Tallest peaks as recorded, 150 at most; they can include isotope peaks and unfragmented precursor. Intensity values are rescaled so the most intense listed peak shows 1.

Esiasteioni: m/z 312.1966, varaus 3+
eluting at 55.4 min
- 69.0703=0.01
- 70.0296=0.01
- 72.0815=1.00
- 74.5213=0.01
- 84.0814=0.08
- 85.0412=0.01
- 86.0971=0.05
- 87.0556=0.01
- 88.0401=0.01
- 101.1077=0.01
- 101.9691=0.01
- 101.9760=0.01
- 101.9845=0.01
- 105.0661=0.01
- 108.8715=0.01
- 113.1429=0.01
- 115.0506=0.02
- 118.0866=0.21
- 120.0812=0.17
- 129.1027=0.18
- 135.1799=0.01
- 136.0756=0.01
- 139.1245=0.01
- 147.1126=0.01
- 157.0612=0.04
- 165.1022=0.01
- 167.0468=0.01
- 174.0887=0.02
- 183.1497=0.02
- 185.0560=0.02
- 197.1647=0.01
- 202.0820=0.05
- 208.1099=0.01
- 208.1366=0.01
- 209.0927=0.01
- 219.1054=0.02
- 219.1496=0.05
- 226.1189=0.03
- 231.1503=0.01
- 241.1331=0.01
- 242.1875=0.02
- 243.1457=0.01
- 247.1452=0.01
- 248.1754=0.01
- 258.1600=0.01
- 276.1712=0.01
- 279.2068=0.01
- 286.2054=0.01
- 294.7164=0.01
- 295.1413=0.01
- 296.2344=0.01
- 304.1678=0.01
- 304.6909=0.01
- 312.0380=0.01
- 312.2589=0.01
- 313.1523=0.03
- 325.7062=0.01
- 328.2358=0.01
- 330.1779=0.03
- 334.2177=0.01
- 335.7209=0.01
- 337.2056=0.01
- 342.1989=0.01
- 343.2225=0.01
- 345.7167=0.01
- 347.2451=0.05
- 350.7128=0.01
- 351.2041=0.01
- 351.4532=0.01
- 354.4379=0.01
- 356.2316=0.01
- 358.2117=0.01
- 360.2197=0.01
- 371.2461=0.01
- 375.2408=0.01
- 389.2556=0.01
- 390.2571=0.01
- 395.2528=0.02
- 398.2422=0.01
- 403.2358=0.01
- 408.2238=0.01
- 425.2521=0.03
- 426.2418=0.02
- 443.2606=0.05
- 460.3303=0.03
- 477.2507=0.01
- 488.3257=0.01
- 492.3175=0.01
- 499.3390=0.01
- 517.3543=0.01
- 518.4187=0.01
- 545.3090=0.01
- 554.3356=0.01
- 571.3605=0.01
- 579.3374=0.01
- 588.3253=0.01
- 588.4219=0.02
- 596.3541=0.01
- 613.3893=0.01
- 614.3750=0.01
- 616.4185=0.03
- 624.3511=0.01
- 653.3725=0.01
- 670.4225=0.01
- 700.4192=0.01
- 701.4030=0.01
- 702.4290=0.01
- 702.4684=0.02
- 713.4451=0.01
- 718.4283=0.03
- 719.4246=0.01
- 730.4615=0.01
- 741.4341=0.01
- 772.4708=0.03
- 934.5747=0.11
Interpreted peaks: 72.0815 is V immonium, 84.0814 is K-NH3 immonium, 86.0971 is L/I immonium, 87.0556 is N immonium, 101.1077 is K immonium, 118.0866 is y1, 120.0812 is F immonium, 174.0887 is a2, 185.0560 is b2-NH3, 202.0820 is b2, 219.1496 is internal-FV-CO, 242.1875 is internal-KI, 243.1457 is internal-NK, 247.1452 is internal-FV, 248.1754 is internal-KF-CO, 276.1712 is internal-KF, 330.1779 is b3, 350.7128 is b6-H2O++, 351.2041 is b6-NH3++, 356.2316 is internal-NKI, 375.2408 is internal-KFV, 389.2556 is internal-IKF, 390.2571 is internal-IKF 13C, 425.2521 is b4-H2O, 426.2418 is b4-NH3, 443.2606 is b4, 488.3257 is internal-IKFV, 492.3175 is y4, 517.3543 is internal-KIKF, 554.3356 is b5-NH3, 571.3605 is b5, 700.4192 is b6-H2O, 701.4030 is b6-NH3, 718.4283 is b6, 934.5747 is parent
Ranking:
  SNKIKFVV	confident
Error: +3.4 ppm | Intensity explained: 70% | Bonds covered: 6 of 7 | Source protein: General transcription factor II-I (GTF2I, P78347) | Location: 636-643 | Organism: Homo sapiens | Precursor neutral mass: 933.568 Da | Order taken from the database: S1-N2

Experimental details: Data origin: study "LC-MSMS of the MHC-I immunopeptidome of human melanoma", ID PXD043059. Taxon: Homo sapiens. Experimental condition: extract: MHC class I immunoprecipitated peptides. The peptides were not produced by a protease digestion step. The spectra were recorded on orbitrap.